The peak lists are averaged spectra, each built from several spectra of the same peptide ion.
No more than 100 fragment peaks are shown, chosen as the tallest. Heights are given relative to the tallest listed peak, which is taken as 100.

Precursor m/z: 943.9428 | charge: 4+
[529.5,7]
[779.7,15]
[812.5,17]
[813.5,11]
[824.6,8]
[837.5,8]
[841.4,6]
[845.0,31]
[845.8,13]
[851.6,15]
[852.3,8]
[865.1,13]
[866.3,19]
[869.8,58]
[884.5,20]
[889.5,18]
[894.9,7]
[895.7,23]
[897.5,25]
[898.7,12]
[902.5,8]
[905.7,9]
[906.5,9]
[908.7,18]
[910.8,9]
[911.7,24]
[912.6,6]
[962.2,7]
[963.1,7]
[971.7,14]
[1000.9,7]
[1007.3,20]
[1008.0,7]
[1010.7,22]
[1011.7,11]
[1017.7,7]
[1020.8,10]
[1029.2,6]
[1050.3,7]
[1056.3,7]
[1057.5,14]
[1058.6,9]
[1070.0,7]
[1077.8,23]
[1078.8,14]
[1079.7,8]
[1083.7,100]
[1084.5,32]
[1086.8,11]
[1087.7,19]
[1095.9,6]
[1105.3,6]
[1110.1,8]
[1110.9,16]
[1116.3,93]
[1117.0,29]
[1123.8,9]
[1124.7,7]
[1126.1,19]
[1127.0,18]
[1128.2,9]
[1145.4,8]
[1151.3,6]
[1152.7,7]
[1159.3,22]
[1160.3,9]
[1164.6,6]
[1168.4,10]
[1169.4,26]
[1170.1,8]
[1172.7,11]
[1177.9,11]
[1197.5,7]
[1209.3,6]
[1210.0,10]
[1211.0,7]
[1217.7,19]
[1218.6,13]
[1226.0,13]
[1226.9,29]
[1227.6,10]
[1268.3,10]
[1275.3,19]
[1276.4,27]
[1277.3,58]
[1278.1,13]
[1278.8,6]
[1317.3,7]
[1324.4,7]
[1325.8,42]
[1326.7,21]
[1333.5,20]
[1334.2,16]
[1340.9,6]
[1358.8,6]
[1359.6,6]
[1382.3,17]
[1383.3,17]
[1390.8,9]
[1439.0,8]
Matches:
#1 WLKPTGTLLITDYC(cam)AT(ph)EKENWDDEFKEYVK (60%)
#2 WLKPTGTLLITDY(ph)C(cam)ATEKENWDDEFKEYVK (30%)
#3 WLKPTGTLLIT(ph)DYC(cam)ATEKENWDDEFKEYVK (5%)
Positional isomers that this scan does not fully resolve.
Protein match: Phosphoethanolamine N-methyltransferase (PMT, Q8IDQ9)
Species: Plasmodium falciparum
Fragment assignments (top candidate):
  529.5 y8^2
  897.5 b8
  1010.7 b9
  1011.7 b9+i
  1020.8 y15^2
  1057.5 y8
  1058.6 y8+i
  1083.7 y26^3
  1086.8 b18^2 or y17-98^2
  1116.3 y27^3 or b27-18^3
  1123.8 b10
  1124.7 b10+i
  1151.3 b19^2
  1159.3 b20-98^2
  1172.7 y9
  1217.7 y18^2
  1275.3 y19^2
  1325.8 y20^2
  1382.3 y21^2
  1439.0 y22^2

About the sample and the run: The sample analysed here came from Plasmodium falciparum. The technique used to fragment the peptides was CID. Fragments were measured at unit resolution, so match them within 0.5 m/z.